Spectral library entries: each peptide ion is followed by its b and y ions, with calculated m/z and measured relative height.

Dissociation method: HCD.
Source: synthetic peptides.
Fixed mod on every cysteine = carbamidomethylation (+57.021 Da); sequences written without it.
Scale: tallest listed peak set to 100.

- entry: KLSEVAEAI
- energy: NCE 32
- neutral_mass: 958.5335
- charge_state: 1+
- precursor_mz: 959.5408
"m/z","I(rel) %","annotation"
"242.186","10.70","b2"
"329.218","16.69","b3"
"458.261","38.09","b4"
"557.329","74.07","b5"
"628.366","75.98","b6"
"757.409","100.00","b7"
"828.446","93.46","b8"
END

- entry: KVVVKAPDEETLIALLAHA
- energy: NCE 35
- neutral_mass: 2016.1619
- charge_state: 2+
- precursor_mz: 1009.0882
"m/z","I(rel) %","annotation"
"227.114","100.00","y2"
"228.171","21.17","b2"
"298.151","39.16","y3"
"327.239","39.87","b3"
"411.235","18.57","y4"
"426.307","48.75","b4"
"524.319","15.78","y5"
"554.402","24.61","b5"
"595.356","20.62","y6"
"598.830","4.55","b11^2"
"625.440","54.10","b6"
"655.372","12.61","b12^2"
"696.872","3.91","y13^2"
"708.440","7.28","y7"
"711.914","12.27","b13^2"
"732.391","2.76","y14^2"
"747.432","20.52","b14^2"
"796.438","5.96","y15^2"
"803.974","9.99","b15^2"
"837.519","4.44","b8"
"845.972","1.83","y16^2"
"860.516","3.01","b16^2"
"895.507","2.89","y17^2"
"922.572","2.87","y9"
"1095.604","5.17","b10"
"1180.657","4.30","y11"
"1309.736","2.81","b12"
"1392.737","27.10","y13"
"1422.820","2.98","b13"
"1463.774","11.03","y14"
"1493.857","2.36","b14"
END

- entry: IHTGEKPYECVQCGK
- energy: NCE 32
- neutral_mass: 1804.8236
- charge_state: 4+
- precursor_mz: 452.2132
"m/z","I(rel) %","annotation"
"147.113","68.41","y1"
"204.134","54.44","y2"
"251.150","100.00","b2"
"352.198","14.69","b3"
"364.165","87.74","y3"
"463.740","16.91","b8^2"
"492.223","54.00","y4"
"528.261","26.54","b9^2"
"538.262","13.29","b5"
"591.292","13.55","y5"
"608.277","21.98","b10^2"
END

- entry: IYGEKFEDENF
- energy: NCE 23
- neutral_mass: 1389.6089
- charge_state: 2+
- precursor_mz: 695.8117
"m/z","I(rel) %","annotation"
"166.086","32.25","y1"
"277.155","54.54","b2"
"280.129","40.23","y2"
"334.176","5.92","b3"
"409.172","2.54","y3"
"463.219","8.83","b4"
"491.729","3.26","b8^2"
"524.199","5.43","y4"
"556.251","11.87","b9^2"
"591.314","5.89","b5"
"613.272","53.12","b10^2"
"639.270","9.01","y10^2"
"738.382","6.32","b6"
"800.310","4.03","y6"
"867.425","16.92","b7"
"928.405","8.67","y7"
"982.452","14.15","b8"
"1057.447","4.66","y8"
"1111.494","66.50","b9"
"1114.469","100.00","y9"
"1225.537","24.51","b10"
"1277.532","21.28","y10"
END

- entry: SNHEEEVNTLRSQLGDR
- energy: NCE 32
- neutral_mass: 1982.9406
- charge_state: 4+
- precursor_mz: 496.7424
"m/z","I(rel) %","annotation"
"174.087","0.58","y3^2"
"175.119","18.41","y1"
"202.082","1.70","b2"
"299.117","1.85","b5^2"
"339.141","5.11","b3"
"347.167","10.96","y3"
"363.638","4.53","b6^2"
"413.172","0.87","b7^2"
"416.225","5.49","y7^2"
"460.251","4.46","y4"
"468.184","8.37","b4"
"472.767","22.84","y8^2"
"506.262","2.23","y13^3"
"523.291","44.53","y9^2"
"580.313","100.00","y10^2"
"588.310","2.37","y5"
"594.962","1.42","y15^3"
"597.226","17.52","b5"
"629.847","10.31","y11^2"
"694.368","2.71","y12^2"
"726.269","43.80","b6"
"825.337","5.85","b7"
END